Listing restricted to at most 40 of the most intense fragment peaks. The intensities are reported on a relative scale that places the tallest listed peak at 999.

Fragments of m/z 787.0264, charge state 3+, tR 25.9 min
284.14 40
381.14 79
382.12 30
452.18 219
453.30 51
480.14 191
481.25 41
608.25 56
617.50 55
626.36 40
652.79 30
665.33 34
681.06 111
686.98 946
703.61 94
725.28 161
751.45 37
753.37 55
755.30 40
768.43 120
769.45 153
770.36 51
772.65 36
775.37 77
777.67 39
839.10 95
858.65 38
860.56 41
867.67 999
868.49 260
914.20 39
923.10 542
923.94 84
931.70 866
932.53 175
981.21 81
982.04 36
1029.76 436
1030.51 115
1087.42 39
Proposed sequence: EGDPVQGDGVTAGSNN(deam)GDTTPNKK (confidence 0.70) or EGDPVQGDGVTAGSN(deam)NGDTTPNKK (confidence 0.10) or none of these (confidence 0.20)
Peak labels for the leading candidate:
* 860.56 = y8+
* 617.50 = y12++
* 652.79 = y13++
* 703.61 = y14++
* 839.10 = y17++
* 867.67 = y18++
* 931.70 = y19++
* 981.21 = y20++
* 1029.76 = y21++
* 686.98 = y21+++
* 725.28 = y22+++
* 626.36 = b6+
* 284.14 = b3-H2O+
* 381.14 = b4-H2O+
* 480.14 = b5-H2O+
* 665.33 = b7-H2O+
* 681.06 = y21-H2O+++ or y21-NH3+++
* 481.25 = b5-H2O+ isotope

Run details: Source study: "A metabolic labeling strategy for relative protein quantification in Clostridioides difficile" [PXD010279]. Material from Clostridioides difficile 630 was analysed. Conditions of this sample: strain: 630Δerm; material: cells; extract: cytosolic protein fraction; medium: brain heart infusion (BHI) complex medium; time: late exponential phase; internal standard: 15N-labelled cells grown on 15N-CDCM. Enzymatic digestion was performed using trypsin. Fragmentation by CID; spectra measured on LTQ Orbitrap Velos. Fragment tolerance: 0.5 m/z.